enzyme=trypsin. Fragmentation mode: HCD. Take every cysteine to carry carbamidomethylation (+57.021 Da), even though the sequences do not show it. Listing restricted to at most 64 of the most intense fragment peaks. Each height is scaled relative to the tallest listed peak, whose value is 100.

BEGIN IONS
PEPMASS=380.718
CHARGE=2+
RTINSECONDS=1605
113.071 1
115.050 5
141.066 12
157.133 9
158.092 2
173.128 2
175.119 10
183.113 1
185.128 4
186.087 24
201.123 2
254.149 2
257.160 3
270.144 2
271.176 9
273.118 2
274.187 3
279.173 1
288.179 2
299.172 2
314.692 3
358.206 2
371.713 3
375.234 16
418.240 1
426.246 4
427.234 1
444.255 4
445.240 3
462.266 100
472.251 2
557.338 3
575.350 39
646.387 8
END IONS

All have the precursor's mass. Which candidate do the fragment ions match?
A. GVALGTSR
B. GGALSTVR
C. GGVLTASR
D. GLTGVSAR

Best fit: B
A count of matched b and y ions gives 1 for A, 10 for B, 3 for C and 1 for D.

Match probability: 99%
Peak identities: 175.119 = y1 +R | 274.187 = y2 +V | 375.234 = y3 +T | 462.266 = y4 +S | 575.350 = y5 +L | 288.179 = y5++ | 646.387 = y6 +A | 115.050 = b2 +GG | 186.087 = b3 +A | 299.172 = b4 +L | 257.160 = y2-NH3 | 358.206 = y3-NH3 | 444.255 = y4-H2O | 445.240 = y4-NH3 | 557.338 = y5-H2O | 279.173 = y5-H2O++ | 314.692 = y6-H2O++ | 158.092 = a3 | 271.176 = a4 | 371.713 = precursor-H2O++ | 157.133 = int. AL-CO | 173.128 = int. LS-CO | 183.113 = int. LS-H2O | 185.128 = int. AL | 201.123 = int. LS